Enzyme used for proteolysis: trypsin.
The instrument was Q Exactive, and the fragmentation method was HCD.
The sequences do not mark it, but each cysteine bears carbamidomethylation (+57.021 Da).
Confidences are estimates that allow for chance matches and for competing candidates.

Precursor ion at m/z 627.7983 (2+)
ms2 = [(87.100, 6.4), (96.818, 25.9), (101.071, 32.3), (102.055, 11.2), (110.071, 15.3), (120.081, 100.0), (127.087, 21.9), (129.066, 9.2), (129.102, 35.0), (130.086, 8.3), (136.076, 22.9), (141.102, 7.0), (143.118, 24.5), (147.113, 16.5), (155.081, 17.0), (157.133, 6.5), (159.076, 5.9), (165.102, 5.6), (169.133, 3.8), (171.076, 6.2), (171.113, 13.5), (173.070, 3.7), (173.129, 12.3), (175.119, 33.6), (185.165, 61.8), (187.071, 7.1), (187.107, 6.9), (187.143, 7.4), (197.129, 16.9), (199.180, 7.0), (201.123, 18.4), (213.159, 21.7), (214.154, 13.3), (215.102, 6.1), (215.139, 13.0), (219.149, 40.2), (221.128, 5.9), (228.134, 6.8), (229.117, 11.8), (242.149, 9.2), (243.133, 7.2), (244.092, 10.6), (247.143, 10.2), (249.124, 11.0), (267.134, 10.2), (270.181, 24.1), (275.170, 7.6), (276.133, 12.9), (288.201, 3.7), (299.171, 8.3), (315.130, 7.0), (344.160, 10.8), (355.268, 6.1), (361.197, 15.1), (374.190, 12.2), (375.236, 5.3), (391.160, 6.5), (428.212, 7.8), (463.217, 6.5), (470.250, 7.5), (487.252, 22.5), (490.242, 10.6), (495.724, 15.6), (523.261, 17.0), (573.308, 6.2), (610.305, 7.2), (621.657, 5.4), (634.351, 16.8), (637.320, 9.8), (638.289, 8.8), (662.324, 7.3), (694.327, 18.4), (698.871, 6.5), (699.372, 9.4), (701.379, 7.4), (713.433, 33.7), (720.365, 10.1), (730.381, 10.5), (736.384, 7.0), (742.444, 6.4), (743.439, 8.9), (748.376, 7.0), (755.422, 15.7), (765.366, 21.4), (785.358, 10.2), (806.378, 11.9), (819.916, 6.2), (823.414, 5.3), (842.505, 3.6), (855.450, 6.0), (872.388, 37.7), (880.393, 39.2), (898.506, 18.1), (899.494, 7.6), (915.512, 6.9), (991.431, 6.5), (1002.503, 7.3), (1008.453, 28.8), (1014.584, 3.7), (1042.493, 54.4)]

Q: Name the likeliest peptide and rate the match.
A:
1. VFQDAGFEWR (99%)

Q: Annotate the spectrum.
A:
mz,ion
120.081,imm F
219.149,a_2
880.393,y_7
175.119,y_1
101.071,imm Q
1008.453,y_8
765.366,b_7
694.327,y_5
495.724,y_8-H2O++
361.197,y_2
276.133,int AGF
102.055,imm E
490.242,y_3
244.092,int DAG
247.143,b_2
637.320,y_4
315.130,int QDA
391.160,int FQD
991.431,y_8-NH3

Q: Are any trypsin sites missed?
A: The peptide contains none.

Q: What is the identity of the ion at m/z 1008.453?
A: For m/z 1008.453, the assignment is y_8: the last 8 residues (QDAGFEWR), charge 1+.

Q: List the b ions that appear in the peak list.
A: b2 and b7.

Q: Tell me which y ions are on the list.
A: y1, y2, y3, y4, y5, y7 and y8.